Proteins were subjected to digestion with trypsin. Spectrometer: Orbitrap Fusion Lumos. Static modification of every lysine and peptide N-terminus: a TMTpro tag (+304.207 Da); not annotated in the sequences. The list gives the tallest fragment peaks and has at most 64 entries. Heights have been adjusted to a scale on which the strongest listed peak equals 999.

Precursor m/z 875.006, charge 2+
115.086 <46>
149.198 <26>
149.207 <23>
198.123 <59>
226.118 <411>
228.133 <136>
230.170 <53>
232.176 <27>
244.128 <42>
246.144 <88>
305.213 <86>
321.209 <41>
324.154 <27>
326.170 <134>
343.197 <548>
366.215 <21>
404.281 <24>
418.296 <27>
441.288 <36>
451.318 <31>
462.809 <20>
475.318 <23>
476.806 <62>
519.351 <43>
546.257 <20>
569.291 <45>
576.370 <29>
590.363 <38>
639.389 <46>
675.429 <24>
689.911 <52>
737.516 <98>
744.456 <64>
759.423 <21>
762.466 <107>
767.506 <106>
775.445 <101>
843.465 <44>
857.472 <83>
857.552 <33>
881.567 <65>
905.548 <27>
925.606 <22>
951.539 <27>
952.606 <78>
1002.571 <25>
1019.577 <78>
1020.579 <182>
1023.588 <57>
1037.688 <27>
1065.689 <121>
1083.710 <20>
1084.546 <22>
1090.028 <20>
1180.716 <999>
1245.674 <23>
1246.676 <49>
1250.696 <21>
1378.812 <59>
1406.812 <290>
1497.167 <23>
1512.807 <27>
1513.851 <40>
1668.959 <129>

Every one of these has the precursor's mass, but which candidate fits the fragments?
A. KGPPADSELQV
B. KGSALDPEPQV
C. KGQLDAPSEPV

B fits best. The number of matched b and y ions is 2 for A, 10 for B and 1 for C.

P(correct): 0.99
Fragment ions: 246.144 = y2; 343.197 = y3; 569.291 = y5; 737.516 = b1; 881.567 = b3; 952.606 = b4; 1065.689 = b5; 1180.716 = b6; 639.389 = b7++; 1406.812 = b8; 228.133 = y2-H2O; 326.170 = y3-NH3; 1037.688 = a5; 1378.812 = a8; 198.123 = int PQ-CO; 226.118 = int PQ; 324.154 = int PEP; 305.213 = whole tag